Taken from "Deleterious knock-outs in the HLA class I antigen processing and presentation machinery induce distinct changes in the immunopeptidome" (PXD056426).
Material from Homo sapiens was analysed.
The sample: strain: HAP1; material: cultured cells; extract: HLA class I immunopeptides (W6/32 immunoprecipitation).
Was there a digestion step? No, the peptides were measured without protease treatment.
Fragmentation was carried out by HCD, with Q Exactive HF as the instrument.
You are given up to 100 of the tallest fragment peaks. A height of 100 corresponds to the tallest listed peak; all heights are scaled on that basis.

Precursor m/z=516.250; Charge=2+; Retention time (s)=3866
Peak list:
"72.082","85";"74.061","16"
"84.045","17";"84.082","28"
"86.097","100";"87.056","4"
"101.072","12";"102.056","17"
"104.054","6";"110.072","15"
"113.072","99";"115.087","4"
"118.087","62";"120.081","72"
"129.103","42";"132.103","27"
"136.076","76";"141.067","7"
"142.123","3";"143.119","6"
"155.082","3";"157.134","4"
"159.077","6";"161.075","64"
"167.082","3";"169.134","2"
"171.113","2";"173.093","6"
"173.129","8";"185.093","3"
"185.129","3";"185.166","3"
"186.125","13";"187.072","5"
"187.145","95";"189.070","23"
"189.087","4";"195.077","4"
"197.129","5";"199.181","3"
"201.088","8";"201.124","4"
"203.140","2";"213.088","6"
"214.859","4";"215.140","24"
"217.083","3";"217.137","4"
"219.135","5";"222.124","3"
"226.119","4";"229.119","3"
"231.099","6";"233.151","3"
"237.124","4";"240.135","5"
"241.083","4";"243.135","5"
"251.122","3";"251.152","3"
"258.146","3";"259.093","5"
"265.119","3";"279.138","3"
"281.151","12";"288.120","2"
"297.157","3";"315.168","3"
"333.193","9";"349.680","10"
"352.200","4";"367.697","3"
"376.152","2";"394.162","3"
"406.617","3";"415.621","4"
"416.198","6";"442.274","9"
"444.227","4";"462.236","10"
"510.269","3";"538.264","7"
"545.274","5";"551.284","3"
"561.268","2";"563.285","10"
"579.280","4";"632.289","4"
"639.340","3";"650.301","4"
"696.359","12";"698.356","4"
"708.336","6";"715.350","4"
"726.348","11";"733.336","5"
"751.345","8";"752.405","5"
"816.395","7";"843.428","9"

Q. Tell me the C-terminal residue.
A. Valine (V)

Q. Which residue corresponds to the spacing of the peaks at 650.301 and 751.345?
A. The step is 101.044; threonine (T) has residue mass 101.048 and matches it.

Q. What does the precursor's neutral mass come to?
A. M = (m/z − 1.00728) × 2 = 1030.485 Da.

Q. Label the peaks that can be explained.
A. 72.08 is Imm-V, 74.06 is Imm-T, 84.05 is Imm-E-H2O, 84.08 is Imm-K-NH3, 102.06 is Imm-E, 104.05 is Imm-M, 118.09 is y1, 120.08 is Imm-F, 136.08 is Imm-Y, 161.08 is a2, 189.07 is b2, 281.15 is y2, 297.16 is internal GKE-H2O, 315.17 is internal GKE, 333.19 is internal FGK, 376.15 is internal ETY-H2O, 394.16 is internal ETY, 462.24 is internal FGKE, 632.29 is b6-H2O, 639.34 is y5, 650.30 is b6, 696.36 is y6, 733.34 is b7-H2O, 751.35 is b7, 843.43 is y7

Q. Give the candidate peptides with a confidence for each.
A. GMFGKETYV
How sure: secure, 99%

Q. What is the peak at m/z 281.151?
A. For m/z 281.151, the assignment is y2: the last 2 residues (YV), charge 1+.

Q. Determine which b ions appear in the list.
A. b2, b6 and b7.

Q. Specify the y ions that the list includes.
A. y1, y2, y5, y6 and y7.

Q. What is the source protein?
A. Epiplakin (EPPK1, P58107), residues 1632 to 1640.